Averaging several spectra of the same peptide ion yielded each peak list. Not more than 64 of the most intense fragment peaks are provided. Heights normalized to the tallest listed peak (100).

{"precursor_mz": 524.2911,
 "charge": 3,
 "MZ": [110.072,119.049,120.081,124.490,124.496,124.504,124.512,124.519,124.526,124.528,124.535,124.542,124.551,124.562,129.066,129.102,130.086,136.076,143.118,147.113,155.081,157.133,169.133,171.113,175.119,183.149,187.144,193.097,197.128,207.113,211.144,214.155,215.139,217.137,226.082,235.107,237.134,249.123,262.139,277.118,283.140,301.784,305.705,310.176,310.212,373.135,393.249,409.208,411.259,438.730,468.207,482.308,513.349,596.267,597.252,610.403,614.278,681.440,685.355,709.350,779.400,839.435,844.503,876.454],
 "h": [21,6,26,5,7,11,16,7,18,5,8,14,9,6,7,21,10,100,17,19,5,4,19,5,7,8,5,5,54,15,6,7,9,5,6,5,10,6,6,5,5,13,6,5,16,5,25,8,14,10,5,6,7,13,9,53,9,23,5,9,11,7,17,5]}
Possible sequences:
1. QIENELYAPIRPK - 0.99
Formula: C71H115N19O21 | Theoretical neutral mass: 1569.8515 Da | Organism: Escherichia coli | Order taken from the database: Q1-E5, I10-P12
Labelled peaks:
136.08  imm Y
610.40  y5
681.44  y6
129.10  y1-H2O
147.11  y1
844.50  y7
596.27  b5-H2O
130.09  y1-NH3
614.28  b5
709.35  b6-H2O
597.25  b5-NH3
214.16  a2
513.35  y4
305.71  y5^2
468.21  b4-NH3
373.14  int ENE

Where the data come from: Sample: Escherichia coli. The fragments were produced by HCD.